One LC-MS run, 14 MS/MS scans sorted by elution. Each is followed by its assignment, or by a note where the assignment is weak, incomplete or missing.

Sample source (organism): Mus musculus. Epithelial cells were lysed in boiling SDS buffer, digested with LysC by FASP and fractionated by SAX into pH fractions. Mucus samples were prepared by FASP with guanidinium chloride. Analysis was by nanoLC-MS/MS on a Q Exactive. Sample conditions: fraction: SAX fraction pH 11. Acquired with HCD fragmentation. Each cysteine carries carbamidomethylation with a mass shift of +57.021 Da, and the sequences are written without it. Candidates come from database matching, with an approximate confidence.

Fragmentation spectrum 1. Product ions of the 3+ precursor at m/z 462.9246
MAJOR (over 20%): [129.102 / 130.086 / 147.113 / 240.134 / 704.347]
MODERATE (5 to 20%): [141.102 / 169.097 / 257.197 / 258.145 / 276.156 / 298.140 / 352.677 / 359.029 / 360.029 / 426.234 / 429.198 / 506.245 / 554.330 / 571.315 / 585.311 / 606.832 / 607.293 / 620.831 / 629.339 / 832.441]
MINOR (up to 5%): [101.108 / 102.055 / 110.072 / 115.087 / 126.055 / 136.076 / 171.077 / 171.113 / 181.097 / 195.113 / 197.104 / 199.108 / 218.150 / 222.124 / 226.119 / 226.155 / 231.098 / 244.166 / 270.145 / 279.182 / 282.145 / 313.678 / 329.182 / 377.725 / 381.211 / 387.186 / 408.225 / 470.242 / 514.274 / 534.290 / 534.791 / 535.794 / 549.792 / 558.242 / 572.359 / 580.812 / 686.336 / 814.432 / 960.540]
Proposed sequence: KPAEKKPTTEEK via the M+1 peak (90%)
Calculated monoisotopic mass: 1384.7562 Da; Intensity explained: 63%; Bond coverage: 9 of 11; Residues the ladder does not order: A3-E4, T9-E10
Fragment assignments: 101.108 is a(1), 102.055 is imm E, 129.102 is y(1)-H2O, 130.086 is y(1)-NH3, 147.113 is y(1), 226.155 is b(2), 258.145 is y(2)-H2O, 276.156 is y(2), 279.182 is b(3)-H2O, 298.140 is internal-PAE, 329.182 is internal-AEK, 352.677 is y(6)^2+, 387.186 is y(3)-H2O, 408.225 is b(4)-H2O, 426.234 is b(4), 429.198 is internal-PTTE, 506.245 is y(4), 554.330 is b(5), 558.242 is internal-PTTEE, 580.812 is y(10)^2+, 607.293 is y(5), 620.831 is y(11)-NH3^2+, 629.339 is y(11)^2+, 686.336 is y(6)-H2O, 704.347 is y(6), 814.432 is y(7)-H2O, 832.441 is y(7), 960.540 is y(8)

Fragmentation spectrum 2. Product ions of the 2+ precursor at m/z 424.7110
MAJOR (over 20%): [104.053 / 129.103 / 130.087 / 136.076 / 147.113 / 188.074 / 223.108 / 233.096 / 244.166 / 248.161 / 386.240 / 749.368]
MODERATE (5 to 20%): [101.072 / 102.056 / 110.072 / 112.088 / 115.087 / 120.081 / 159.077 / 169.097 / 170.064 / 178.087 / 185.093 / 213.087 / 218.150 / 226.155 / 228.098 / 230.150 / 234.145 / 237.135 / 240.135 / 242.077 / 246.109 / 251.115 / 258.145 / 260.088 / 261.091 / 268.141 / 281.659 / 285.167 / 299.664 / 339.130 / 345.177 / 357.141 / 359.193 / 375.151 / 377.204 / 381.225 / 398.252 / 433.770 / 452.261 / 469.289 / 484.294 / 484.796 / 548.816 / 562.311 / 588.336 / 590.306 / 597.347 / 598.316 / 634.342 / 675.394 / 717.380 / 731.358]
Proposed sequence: unassigned

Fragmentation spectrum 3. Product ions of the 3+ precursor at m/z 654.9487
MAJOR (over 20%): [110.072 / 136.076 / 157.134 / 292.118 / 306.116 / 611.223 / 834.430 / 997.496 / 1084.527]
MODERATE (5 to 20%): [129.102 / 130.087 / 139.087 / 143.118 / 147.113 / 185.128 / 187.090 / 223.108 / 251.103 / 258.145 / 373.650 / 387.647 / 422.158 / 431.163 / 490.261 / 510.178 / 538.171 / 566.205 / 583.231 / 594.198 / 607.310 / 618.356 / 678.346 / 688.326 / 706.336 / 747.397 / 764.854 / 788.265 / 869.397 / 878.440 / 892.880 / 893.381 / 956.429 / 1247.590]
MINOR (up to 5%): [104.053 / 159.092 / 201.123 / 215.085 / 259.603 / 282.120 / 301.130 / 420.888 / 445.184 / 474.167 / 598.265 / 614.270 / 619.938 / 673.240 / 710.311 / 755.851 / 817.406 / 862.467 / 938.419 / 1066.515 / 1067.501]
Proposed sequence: unidentified

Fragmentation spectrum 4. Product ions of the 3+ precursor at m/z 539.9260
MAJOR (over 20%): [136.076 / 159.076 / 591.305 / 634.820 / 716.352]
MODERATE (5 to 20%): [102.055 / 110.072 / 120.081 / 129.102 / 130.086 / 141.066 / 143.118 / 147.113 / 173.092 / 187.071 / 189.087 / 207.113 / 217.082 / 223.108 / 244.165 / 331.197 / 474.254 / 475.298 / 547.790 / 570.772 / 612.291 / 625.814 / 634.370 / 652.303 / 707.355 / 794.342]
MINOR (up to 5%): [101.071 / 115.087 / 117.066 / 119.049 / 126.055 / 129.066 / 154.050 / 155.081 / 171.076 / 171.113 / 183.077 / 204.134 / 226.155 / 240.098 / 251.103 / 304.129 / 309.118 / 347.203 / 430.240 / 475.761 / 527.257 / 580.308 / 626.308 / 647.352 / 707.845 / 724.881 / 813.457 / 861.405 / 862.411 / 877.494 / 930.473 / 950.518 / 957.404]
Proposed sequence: no confident match

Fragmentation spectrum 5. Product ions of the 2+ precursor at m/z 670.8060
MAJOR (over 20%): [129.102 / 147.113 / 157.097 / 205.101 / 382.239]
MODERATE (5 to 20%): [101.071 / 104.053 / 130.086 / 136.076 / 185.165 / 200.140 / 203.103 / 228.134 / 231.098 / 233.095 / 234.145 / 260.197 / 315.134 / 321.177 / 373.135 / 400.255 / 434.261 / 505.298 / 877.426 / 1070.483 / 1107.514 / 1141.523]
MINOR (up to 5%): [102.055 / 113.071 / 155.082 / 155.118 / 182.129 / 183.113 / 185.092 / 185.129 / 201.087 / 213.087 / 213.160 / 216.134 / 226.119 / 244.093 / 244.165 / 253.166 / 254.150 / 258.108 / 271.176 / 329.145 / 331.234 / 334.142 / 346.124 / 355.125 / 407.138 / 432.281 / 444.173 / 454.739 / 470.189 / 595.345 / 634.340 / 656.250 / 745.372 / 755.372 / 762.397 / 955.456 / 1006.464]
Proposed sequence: no reliable match

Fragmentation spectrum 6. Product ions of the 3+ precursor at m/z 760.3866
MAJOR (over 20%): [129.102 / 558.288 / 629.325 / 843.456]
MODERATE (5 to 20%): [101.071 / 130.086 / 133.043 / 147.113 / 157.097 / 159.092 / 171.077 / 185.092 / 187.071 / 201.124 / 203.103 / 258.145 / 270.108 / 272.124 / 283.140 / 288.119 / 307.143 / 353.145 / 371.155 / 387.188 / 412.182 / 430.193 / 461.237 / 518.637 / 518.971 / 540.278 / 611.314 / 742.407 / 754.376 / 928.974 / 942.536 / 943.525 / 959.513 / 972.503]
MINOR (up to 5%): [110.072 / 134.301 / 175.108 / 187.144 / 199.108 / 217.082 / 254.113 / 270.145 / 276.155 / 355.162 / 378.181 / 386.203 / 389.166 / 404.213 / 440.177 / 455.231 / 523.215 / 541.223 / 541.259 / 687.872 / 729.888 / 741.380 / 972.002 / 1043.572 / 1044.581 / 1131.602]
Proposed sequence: unknown

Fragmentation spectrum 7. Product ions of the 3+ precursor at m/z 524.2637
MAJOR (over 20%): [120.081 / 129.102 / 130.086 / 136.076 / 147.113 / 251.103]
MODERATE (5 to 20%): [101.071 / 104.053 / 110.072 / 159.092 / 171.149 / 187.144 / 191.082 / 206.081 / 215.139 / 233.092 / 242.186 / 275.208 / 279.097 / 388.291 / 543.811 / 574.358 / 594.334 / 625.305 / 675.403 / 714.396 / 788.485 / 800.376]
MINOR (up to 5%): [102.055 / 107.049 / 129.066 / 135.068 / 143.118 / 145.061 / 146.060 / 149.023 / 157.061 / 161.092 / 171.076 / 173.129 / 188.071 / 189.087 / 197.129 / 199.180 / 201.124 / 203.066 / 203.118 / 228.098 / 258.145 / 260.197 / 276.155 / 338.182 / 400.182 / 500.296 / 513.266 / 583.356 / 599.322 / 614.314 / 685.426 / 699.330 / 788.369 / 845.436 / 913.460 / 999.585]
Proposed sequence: no reliable match

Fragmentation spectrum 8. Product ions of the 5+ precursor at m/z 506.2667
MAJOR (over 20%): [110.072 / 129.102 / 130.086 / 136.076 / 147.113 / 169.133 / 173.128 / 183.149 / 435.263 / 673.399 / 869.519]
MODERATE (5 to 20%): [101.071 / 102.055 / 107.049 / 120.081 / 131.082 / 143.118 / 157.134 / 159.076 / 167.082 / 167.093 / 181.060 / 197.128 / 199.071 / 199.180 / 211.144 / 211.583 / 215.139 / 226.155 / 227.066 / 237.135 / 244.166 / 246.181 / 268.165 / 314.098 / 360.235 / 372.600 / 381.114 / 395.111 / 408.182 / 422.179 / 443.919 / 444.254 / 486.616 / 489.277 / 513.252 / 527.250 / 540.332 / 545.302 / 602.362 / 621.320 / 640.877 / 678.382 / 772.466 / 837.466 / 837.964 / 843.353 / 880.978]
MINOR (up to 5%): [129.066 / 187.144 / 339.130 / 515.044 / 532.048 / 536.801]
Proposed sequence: no peptide assigned

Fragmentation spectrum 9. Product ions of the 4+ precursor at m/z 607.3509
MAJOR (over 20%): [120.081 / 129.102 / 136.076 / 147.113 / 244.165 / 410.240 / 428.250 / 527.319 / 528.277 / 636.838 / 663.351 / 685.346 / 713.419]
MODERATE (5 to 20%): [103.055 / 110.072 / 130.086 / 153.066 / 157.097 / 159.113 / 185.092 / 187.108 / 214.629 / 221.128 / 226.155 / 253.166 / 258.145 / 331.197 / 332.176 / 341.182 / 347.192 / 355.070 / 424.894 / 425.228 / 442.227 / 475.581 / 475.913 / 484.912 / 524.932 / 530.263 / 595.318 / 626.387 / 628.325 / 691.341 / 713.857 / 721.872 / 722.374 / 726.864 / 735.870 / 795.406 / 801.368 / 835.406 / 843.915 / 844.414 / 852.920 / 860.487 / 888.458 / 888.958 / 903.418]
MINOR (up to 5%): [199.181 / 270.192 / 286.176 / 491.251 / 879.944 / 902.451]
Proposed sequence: none found

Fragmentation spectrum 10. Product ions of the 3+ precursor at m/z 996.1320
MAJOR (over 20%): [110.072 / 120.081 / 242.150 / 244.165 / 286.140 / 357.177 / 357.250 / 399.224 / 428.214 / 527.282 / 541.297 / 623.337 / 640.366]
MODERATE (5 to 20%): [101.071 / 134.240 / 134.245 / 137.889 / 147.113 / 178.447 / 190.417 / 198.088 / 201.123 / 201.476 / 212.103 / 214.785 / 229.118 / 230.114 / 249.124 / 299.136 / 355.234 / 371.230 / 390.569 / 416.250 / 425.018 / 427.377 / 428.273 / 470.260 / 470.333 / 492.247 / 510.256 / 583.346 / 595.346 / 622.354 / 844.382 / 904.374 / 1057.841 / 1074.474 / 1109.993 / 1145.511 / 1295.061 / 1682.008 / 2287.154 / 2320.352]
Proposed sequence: not identified

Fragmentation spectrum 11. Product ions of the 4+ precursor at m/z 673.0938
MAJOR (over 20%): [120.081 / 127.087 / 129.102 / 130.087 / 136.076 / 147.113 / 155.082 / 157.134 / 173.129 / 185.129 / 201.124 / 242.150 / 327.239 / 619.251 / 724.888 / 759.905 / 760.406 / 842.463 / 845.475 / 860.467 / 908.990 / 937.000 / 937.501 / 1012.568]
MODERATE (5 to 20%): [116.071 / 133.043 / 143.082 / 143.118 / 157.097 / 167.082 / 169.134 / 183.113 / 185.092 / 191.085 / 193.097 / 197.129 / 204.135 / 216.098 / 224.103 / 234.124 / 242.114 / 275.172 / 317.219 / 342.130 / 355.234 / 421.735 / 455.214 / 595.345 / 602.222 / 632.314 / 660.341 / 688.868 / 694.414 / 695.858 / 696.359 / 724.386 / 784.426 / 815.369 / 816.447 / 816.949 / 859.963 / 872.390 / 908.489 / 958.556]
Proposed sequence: unknown

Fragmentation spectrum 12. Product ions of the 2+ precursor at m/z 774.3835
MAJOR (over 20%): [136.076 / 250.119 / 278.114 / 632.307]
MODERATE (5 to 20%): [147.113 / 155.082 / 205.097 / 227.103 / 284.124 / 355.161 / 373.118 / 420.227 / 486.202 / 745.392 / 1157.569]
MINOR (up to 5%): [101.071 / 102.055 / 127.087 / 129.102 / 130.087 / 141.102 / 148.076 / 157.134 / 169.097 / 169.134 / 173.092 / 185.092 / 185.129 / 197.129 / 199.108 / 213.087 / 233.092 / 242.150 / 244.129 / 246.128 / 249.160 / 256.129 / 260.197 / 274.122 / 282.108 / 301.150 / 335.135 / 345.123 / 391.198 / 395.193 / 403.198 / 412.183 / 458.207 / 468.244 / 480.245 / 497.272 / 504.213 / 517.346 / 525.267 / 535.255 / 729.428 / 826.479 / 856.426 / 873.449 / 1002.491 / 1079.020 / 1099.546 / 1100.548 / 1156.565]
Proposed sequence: unidentified

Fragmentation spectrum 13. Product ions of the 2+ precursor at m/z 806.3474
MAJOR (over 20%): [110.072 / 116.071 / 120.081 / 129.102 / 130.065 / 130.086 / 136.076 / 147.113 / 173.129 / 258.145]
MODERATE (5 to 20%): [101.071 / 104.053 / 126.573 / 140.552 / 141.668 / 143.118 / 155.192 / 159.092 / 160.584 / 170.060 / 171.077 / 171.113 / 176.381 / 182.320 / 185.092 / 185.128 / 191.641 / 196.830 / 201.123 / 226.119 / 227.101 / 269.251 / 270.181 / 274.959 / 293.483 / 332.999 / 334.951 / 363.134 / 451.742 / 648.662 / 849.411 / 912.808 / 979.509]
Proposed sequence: unidentified

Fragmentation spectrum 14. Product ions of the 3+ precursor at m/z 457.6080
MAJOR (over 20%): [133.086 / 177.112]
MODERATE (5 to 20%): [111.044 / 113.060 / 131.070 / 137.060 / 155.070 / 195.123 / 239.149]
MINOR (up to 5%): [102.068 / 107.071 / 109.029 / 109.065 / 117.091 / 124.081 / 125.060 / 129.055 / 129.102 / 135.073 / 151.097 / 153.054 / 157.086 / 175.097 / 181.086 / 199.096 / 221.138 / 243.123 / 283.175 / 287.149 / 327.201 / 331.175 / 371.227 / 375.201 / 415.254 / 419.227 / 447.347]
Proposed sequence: no confident match